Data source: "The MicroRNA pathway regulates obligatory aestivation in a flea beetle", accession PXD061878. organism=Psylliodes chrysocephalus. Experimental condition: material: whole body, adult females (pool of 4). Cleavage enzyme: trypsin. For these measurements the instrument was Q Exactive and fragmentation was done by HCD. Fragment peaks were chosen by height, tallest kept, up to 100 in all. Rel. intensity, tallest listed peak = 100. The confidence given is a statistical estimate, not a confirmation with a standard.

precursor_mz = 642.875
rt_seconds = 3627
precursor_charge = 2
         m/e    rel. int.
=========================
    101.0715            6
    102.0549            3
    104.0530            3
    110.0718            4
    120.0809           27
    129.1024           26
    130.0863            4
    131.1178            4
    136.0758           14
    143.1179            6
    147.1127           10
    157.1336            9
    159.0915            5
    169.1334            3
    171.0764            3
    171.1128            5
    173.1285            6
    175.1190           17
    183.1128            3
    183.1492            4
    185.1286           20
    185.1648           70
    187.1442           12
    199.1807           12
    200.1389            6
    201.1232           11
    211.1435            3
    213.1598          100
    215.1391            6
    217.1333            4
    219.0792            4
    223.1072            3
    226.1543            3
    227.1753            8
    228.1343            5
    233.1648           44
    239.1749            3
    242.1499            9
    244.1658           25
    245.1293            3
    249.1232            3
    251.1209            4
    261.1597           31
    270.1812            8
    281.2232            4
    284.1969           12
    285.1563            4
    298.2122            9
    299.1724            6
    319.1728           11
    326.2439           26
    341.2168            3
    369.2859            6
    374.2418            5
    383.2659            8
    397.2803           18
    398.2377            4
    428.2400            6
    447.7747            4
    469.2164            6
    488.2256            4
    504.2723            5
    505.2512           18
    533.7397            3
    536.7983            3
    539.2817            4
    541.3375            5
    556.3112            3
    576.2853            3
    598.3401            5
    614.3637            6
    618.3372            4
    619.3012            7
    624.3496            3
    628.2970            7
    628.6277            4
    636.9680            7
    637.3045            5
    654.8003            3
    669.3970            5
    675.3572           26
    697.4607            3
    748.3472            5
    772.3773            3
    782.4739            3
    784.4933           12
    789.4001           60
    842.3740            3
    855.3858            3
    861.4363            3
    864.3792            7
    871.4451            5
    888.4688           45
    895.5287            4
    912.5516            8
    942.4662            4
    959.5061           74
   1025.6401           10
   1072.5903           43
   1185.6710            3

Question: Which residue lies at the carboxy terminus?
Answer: R, that is, arginine.

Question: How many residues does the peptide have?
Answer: It contains 12 residues.

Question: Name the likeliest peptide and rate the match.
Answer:
#1 VLIAVNGLWGSR | 99%

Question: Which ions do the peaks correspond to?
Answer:
175.1190  y1
319.1728  y3
505.2512  y4
618.3372  y5
675.3572  y6
789.4001  y7
888.4688  y8
959.5061  y9
1072.5903  y10
536.7983  y10++
1185.6710  y11
213.1598  b2
326.2439  b3
397.2803  b4
488.2256  y4-NH3
772.3773  y7-NH3
871.4451  y8-NH3
185.1648  a2
369.2859  a4
143.1179  internal AV-CO
157.1336  internal IA-CO
171.1128  internal AV
185.1286  internal IA
199.1807  internal LI-CO
227.1753  internal LI
284.1969  internal IAV
285.1563  internal AVN
298.2122  internal LIA
398.2377  internal IAVN
159.0915  immonium W
Likely co-fragmented peptide: FIIQSGLVAIPK (2+), giving y1 147.1127, y2 244.1658, b2 261.1597, b3 374.2418, y7 697.4607, y8 784.4933, y9 912.5516, y10 1025.6401